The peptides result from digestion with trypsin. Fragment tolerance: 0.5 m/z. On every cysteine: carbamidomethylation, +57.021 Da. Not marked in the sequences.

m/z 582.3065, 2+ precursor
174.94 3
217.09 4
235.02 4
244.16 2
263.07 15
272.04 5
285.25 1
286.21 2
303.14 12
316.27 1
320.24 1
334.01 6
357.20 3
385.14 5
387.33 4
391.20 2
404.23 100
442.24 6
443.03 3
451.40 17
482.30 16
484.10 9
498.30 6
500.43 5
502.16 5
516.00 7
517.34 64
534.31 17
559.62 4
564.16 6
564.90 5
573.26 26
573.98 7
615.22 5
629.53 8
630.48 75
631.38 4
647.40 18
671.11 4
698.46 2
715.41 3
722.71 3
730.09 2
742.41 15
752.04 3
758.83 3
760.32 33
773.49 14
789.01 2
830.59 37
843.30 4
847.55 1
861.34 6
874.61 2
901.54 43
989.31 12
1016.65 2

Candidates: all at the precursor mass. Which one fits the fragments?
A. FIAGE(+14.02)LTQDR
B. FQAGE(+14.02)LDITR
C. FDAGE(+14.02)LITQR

FDAGE(+14.02)LITQR, labeled C.

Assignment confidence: 90%
Peak assignments: y_1 (174.94), a_2 (235.02), b_2 (263.07), y_2 (303.14), b_3 (334.01), b_4 (391.20), y_3 (404.23), y_8^2 (451.40), y_4 (517.34), b_5 (534.31), parent-18^2 (573.26), y_5 (630.48), y_5 M+1 (631.38), b_6 (647.40), b_7-18 (742.41), b_7 (760.32), y_6 (773.49), y_7 (830.59), b_8-18 (843.30), b_8 (861.34), y_8 (901.54), b_9 (989.31)